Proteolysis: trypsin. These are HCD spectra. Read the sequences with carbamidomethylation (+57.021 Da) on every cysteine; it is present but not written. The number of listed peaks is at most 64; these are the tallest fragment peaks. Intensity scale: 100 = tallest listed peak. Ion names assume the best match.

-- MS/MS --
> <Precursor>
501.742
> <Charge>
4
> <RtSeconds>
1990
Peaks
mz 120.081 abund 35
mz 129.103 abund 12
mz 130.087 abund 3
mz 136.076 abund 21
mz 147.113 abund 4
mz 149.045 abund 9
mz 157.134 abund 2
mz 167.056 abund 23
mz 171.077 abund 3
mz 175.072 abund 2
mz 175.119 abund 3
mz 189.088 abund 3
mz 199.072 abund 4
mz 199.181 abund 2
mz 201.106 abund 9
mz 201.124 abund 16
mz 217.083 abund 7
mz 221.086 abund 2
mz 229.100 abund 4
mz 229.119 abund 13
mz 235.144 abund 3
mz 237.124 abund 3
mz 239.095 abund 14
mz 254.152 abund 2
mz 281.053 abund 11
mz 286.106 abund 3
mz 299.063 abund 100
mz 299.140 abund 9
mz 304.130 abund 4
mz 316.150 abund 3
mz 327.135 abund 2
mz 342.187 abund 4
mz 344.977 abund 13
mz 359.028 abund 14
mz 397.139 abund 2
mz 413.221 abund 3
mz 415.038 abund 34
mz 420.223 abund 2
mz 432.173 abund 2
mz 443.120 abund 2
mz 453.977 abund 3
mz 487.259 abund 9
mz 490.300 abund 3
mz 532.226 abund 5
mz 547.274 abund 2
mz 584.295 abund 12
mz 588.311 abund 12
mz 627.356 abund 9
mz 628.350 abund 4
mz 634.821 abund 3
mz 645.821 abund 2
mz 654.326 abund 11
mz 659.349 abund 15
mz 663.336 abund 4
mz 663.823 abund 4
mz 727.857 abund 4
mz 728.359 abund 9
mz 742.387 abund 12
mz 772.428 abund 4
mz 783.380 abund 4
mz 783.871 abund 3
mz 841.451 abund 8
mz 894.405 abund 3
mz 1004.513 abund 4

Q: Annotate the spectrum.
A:
147.113	y(1) +K
490.300	y(4) +TNK
627.356	y(5) +H
742.387	y(6) +D
841.451	y(7) +V
1004.513	y(8) +Y
584.295	y(9) 2+ +Y
634.821	y(10) 2+ +T
663.336	y(11) 2+ +G
229.119	b(2) +VE
316.150	b(3) +S
532.226	b(5) +SE
129.103	y(1)-H2O
130.087	y(1)-NH3
654.326	y(11)-H2O 2+
727.857	y(12)-H2O 2+
728.359	y(12)-NH3 2+
201.124	a(2)
120.081	F immonium
136.076	Y immonium

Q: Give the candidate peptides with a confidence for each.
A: VESSEFGTYYVDHTNKK
Confidence: firm